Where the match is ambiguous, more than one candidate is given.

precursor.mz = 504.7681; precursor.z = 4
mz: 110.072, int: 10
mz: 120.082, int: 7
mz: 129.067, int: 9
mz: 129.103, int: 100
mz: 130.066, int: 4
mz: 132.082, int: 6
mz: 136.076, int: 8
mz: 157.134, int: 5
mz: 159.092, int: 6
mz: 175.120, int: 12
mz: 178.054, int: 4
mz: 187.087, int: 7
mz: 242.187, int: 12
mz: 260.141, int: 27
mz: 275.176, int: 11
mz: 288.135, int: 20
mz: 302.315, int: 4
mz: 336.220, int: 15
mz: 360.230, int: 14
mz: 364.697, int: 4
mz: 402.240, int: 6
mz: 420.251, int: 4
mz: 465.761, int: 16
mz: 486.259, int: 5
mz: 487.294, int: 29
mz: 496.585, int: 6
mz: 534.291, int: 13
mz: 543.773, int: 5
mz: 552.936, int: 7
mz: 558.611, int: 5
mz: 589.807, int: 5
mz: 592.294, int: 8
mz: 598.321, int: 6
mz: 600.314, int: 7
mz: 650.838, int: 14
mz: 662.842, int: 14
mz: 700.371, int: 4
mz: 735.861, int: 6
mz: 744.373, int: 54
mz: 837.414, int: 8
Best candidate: LKTWYEQHGSDLNLRR
How sure: near certain, 99%
Not ruled out: -
Chemical formula: C89H138N28O26; Precursor error: +4.7 ppm; Cleavages seen: 9 of 15; From protein: Glucose-6-phosphate isomerase (GPI, Q3ZBD7); Position in protein: 13-28; Organism: Bos taurus; Measured neutral mass: 2015.043 Da
Marked peaks: 175.12 (y1), 336.22 (y5++), 465.76 (y8++), 534.29 (y9++), 598.32 (y10++), 662.84 (y11++), 744.37 (y12++), 496.59 (y12+++), 837.41 (y13++), 558.61 (y13+++), 592.29 (y14+++), 242.19 (b2), 543.77 (b8++), 589.81 (y10-NH3++), 735.86 (y12-NH3++), 260.14 (internal TW-CO), 288.14 (internal TW), 110.07 (imm. H), 136.08 (imm. Y), 159.09 (imm. W)

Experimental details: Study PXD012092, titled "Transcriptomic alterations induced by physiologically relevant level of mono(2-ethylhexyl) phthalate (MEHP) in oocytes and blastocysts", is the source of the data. Origin (species): Bos taurus. The study tests whether a physiologically relevant residual level of MEHP (20 nM) during in vitro maturation of bovine oocytes alters the oocytes and the blastocysts derived from them. The oocytes were matured with or without MEHP for 22 h, and a feasibility proteomic comparison was made on pools of 200 mature oocytes per group (control and MEHP). The sample: material: in vitro matured oocytes (pool of 200). The peptides result from digestion with trypsin. Measurements were performed with Q Exactive as the instrument.